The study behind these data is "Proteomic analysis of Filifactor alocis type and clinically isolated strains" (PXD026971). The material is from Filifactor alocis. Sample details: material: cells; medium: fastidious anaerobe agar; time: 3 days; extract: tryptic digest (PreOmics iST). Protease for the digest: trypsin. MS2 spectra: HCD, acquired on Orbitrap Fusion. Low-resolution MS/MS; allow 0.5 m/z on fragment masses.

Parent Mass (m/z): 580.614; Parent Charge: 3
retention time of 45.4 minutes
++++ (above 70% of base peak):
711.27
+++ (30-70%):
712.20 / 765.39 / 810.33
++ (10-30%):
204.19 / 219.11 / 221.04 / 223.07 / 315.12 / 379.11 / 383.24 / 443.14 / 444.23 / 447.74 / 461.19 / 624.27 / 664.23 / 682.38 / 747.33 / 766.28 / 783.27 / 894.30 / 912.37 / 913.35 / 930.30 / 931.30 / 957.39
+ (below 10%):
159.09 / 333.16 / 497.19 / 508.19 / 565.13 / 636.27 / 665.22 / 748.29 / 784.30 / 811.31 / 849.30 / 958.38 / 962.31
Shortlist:
* ETGHTGVTFVSYQEGK | high
Modifications: none; Explained intensity: 79%; Cleavages seen: 7 of 15; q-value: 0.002; Protein: Amidinotransferase family protein (HMPREF0389_00349, D6GRZ3); Protein's organism: Filifactor alocis
Marked peaks:
y6 711.27
y7 810.33
y6+i 712.20
b8-H2O 765.39
y5 624.27
b9 930.30
b7-H2O 664.23
b9-H2O 912.37
b8 783.27
y2 or b4-H2O(2+) 204.19
b7 682.38
y4 461.19
y4-NH3 444.23
y3-H2O 315.12
y4-H2O 443.14
b8-H2O+i 766.28
y8 957.39
b9+i 931.30
b8-H2O(2+) 383.24
b9-H2O+i 913.35
y7+i 811.31
b5-H2O 508.19
b6-H2O 565.13
b8+i 784.30
b7-H2O+i 665.22
y8+i 958.38
y3 333.16